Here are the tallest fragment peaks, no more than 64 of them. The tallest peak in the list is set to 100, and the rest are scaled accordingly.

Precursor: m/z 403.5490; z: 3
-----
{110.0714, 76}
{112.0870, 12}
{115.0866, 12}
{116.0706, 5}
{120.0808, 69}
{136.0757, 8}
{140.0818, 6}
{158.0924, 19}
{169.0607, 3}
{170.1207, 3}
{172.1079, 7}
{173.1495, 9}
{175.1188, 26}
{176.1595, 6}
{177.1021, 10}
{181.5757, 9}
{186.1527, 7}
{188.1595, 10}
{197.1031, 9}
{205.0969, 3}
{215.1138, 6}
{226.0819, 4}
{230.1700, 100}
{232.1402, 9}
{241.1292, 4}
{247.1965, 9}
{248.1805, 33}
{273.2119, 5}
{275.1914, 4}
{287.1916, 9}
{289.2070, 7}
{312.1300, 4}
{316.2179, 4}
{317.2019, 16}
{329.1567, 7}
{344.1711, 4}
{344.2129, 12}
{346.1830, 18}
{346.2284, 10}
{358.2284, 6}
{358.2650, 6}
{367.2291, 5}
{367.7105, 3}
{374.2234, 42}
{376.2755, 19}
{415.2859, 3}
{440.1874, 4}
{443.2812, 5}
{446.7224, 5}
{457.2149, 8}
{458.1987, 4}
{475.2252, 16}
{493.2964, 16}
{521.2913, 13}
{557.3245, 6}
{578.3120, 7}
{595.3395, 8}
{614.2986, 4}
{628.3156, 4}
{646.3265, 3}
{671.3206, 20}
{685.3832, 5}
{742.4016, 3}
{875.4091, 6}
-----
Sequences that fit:
1. (+229.16)-SGFGRENGR - 0.99
Molecular formula: C47[13C]4H82N17[15N]O16
Monoisotopic mass: 1207.6261 Da
Matched intensity: 57%
Source protein: 4-trimethylaminobutyraldehyde dehydrogenase (Aldh9a1, Q9JLJ2)
Location: 463-471
Observed mass: 1207.625 Da
Matched peaks: 175.1188: y1 +R, 232.1402: y2 +G, 346.1830: y3 +N, 475.2252: y4 +E, 446.7224: y8^2+, 317.2019: b1 +(+229.16)-S, 374.2234: b2 +G, 521.2913: b3 +F, 578.3120: b4 +G, 367.7105: b5^2+ +R, 158.0924: y1-17, 215.1138: y2-17, 329.1567: y3-17, 457.2149: y4-18, 458.1987: y4-17, 614.2986: y5-17, 671.3206: y6-17, 875.4091: y8-17, 289.2070: a1, 346.2284: a2, 493.2964: a3, 177.1021: GF-28 internal, 205.0969: GF internal, 112.0870: immonium R-17, 120.0808: immonium F, 230.1700: intact tag

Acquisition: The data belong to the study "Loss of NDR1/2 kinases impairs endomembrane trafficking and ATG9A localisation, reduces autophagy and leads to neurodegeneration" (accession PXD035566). The sample material stems from Mus musculus. Recorded for this sample: strain: C57BL/6J background; material: hippocampus; time: postnatal day 20; extract: total proteome (phospho-enrichment flow-through), high-pH reversed-phase fraction; tmt mix: 5 control and 5 Ndr1/2 double knockout hippocampi; fraction: high-pH fraction 4. Proteins were digested with trypsin. Measured on Orbitrap Eclipse (HCD).